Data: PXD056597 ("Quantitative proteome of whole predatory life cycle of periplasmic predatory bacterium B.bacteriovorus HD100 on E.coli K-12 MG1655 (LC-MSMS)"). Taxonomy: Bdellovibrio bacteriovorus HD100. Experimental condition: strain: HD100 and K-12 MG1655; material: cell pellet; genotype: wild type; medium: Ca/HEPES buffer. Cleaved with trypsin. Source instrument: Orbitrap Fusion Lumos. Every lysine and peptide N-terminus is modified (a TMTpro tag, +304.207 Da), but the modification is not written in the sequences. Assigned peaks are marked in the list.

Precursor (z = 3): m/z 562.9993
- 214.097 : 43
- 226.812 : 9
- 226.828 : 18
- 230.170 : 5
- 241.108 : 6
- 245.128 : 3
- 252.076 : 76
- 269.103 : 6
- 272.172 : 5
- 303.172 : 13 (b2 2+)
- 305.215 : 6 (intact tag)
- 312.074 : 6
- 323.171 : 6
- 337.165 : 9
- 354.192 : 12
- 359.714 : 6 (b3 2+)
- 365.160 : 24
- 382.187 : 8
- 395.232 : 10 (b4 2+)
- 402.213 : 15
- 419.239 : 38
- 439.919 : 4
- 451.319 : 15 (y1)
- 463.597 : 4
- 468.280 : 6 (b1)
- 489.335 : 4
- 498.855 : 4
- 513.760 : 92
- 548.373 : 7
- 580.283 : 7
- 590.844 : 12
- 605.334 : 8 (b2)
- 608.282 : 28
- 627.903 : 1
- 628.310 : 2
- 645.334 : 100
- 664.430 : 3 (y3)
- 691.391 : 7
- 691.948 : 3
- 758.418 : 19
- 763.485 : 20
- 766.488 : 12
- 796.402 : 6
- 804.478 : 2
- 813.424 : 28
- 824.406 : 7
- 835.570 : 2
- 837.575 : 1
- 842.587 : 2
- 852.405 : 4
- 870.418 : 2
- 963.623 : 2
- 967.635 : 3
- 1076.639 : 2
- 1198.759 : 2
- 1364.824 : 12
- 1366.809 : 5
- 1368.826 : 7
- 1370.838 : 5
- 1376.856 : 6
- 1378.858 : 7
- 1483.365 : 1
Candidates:
1. YHLAYANVK, 90%
Modified residues: only the fixed ones
Elemental formula: C67[13C]14H125N15[15N]4O19
Calculated monoisotopic mass: 1685.9750 Da
Share of listed intensity explained: 9%
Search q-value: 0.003
Organism: Bdellovibrio bacteriovorus
Residues the ladder does not order: Y5-A6, N7-V8